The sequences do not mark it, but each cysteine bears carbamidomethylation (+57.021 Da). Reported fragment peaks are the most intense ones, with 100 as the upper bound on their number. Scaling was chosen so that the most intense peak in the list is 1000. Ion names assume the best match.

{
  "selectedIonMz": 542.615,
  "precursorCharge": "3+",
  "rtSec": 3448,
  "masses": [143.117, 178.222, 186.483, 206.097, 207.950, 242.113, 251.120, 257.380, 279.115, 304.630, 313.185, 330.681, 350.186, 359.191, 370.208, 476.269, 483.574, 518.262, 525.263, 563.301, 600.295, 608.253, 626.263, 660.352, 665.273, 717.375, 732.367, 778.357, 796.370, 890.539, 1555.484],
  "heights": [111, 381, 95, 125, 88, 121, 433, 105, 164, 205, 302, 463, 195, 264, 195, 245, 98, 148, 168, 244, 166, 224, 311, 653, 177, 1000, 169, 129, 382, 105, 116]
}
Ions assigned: 476.269 is y4; 563.301 is y5; 660.352 is y6; 330.681 is y6^2; 717.375 is y7; 359.191 is y7^2; 279.115 is b2; 626.263 is b5; 796.370 is b7; 350.186 is y7-18^2; 608.253 is b5-18; 732.367 is b7-64; 778.357 is b7-18; 251.120 is a2; 242.113 is internal GPS; 313.185 is internal PSK; 370.208 is internal GPSK
Ranked matches: {"MFLSM[Oxidation]LGIGPSKTEV": "high", "M[Oxidation]FLSMLGIGPSKTEV": "very low"}
Molecular formula: C72H120N16O22S2; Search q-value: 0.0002; Protein: Uncharacterized protein (MSMEI_5730, I7GFU6); Position in protein: 40-54; Stretches of unproven order: M1-F2, L3-M5, L6-G7, K12-V15

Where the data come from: The origin of the sample is Mycolicibacterium smegmatis. Sample details: material: cells; genotype: CarD-FLAG; treatment: anhydrotetracycline induction; dose: 1 ng/mL anhydrotetracycline; time: exponential phase (6 h); medium: Middlebrook 7H9 with 0.2% glycerol and 0.05% Tween 80; extract: anti-FLAG immunoprecipitation eluate. Digestion: trypsin. Instrument = Orbitrap Fusion Lumos; fragmentation = HCD.